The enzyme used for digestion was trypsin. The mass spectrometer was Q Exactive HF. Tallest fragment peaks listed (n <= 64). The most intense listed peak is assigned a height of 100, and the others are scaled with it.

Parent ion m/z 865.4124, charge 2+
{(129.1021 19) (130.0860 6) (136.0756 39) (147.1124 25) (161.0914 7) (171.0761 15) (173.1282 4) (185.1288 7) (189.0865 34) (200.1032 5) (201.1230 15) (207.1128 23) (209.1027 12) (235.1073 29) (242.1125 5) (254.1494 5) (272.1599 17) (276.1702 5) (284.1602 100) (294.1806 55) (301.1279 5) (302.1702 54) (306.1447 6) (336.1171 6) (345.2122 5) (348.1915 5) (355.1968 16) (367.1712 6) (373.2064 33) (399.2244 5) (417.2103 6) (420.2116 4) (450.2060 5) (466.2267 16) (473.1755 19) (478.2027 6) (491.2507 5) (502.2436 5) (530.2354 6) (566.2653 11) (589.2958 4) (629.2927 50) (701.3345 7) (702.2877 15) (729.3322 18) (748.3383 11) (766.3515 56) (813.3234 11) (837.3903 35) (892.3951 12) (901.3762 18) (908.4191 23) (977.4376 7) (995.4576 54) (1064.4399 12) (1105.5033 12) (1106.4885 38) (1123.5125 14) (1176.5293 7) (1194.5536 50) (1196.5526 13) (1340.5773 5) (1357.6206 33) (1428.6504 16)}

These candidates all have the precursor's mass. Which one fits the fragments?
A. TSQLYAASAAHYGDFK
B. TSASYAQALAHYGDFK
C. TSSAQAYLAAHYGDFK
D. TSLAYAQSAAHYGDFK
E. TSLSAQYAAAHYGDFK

Answer: D, TSLAYAQSAAHYGDFK.

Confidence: 0.99
Assignments:
284.1602	b3-H2O+
766.3515	y6+
294.1806	y2+
302.1702	b3+
995.4576	y9+
629.2927	y5+
1194.5536	y11+
136.0756	immonium Y
1106.4885	y10-NH3+
837.3903	y7+
189.0865	b2+
1357.6206	y12+
373.2064	b4+
235.1073	int(AY)
147.1124	y1+
908.4191	y8+
207.1128	int(AY-CO)
129.1021	y1-H2O+
473.1755	int(HYGD)
272.1599	int(SLA)
355.1968	b4-H2O+
1428.6504	y13+
466.2267	y4+
201.1230	int(SL)
171.0761	b2-H2O+
1123.5125	y10+
1105.5033	y10-H2O+
209.1027	int(AH)
748.3383	y6-H2O+
161.0914	a2+
185.1288	int(LA)
1176.5293	y11-H2O+
977.4376	y9-H2O+
367.1712	int(SAAH)
336.1171	int(YGD)
130.0860	y1-NH3+
306.1447	int(AYA)
254.1494	int(SLA-H2O)
301.1279	int(HY)
200.1032	int(AQ)
276.1702	y2-H2O+
1340.5773	y12-NH3+
345.2122	a4+
348.1915	int(LAY)
589.2958	b6-H2O+
173.1282	int(SL-CO)